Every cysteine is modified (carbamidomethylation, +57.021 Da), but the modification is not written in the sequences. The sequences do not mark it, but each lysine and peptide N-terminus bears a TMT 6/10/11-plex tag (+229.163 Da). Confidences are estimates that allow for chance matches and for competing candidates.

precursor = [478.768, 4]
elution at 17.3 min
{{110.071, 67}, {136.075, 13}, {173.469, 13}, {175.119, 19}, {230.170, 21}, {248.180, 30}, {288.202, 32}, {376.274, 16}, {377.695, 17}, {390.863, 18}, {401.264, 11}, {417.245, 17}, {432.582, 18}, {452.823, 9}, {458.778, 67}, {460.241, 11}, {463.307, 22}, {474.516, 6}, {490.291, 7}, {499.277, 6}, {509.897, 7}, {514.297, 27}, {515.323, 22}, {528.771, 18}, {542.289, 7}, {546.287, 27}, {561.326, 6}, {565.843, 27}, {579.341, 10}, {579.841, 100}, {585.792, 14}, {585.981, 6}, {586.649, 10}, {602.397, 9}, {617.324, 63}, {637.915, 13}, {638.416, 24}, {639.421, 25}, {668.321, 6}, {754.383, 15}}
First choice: VKDDLEHAEEIR - 99%
PTMs: only the fixed ones
Elemental formula: C77[13C]8H140N20[15N]2O27
Share of listed intensity explained: 60%
Bonds covered: 9 of 11
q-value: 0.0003
Peak labels:
579.841	b6^2+
458.778	b4^2+
110.071	imm. H
617.324	y5
288.202	y2
546.287	y4
515.323	b5^2+
230.170	intact tag
175.119	y1
432.582	b7^3+
377.695	y6^2+
417.245	y3
754.383	y6
401.264	b3^2+
542.289	b10^3+
474.516	prec-NH3^4+
499.277	b9^3+

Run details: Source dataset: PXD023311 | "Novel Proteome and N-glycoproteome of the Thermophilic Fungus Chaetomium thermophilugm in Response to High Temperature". Origin (species): Thermochaetoides thermophila. Sample details: strain: CGMCC 3.17990; material: mycelium; medium: CCM medium; time: 3 days growth; temperature: 30, 50 and 55 °C mixed in one TMT set; fraction: 1. Enzyme: trypsin. Instrument and fragmentation method: Q Exactive Plus, HCD.